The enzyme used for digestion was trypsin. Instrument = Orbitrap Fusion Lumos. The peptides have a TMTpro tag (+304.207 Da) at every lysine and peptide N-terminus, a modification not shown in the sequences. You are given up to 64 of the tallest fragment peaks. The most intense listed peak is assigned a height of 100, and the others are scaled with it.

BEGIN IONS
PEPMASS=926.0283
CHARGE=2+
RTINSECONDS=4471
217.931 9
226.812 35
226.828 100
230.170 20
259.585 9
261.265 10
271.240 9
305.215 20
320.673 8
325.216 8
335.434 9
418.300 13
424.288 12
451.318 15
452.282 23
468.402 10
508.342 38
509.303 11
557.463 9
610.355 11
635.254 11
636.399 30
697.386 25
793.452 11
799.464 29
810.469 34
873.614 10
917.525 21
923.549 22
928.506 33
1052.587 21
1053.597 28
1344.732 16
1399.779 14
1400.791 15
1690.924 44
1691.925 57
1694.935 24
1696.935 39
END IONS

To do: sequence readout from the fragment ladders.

The precursor appears at m/z 926.0283 with charge 2+; its neutral mass is 1850.042 Da.

y series, reading in from the C-terminus, initial value water plus a proton (19.018):
y1 451.318: +432.300 = K(+304.21)
y2 508.342: +57.024 = G
y3 636.399: +128.057 = Q
y4 799.464: +163.065 = Y
y5 928.506: +129.042 = E
y ion 1399.779: +471.273 = residues not identified by this step
What remains between the final y ion and the whole peptide (MH+)? 451.27 = F with the terminal +304.21

Reading from the N-terminal end, the b series starts at a proton (1.007):
b1 452.282: +451.275 = F with the terminal +304.21
b2 509.303: +57.021 = G
b3 610.355: +101.052 = T
b4 697.386: +87.031 = S
b5 810.469: +113.083 = L/I
b6 923.549: +113.080 = L/I
b7 1052.587: +129.038 = E

matched_peptide = FGTSLIEYQGK; calculated_mass = 1850.043 Da. The masses do not tell L from I, so that choice is not read from the ladders.

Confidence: very high
Fragment assignments: 451.318 -> y1; 508.342 -> y2; 636.399 -> y3; 799.464 -> y4; 928.506 -> y5; 1399.779 -> y10; 452.282 -> b1; 509.303 -> b2; 610.355 -> b3; 697.386 -> b4; 810.469 -> b5; 923.549 -> b6; 1052.587 -> b7; 424.288 -> a1; 917.525 -> precursor-NH3 2+; 305.215 -> intact tag; 1400.791 -> y10 13C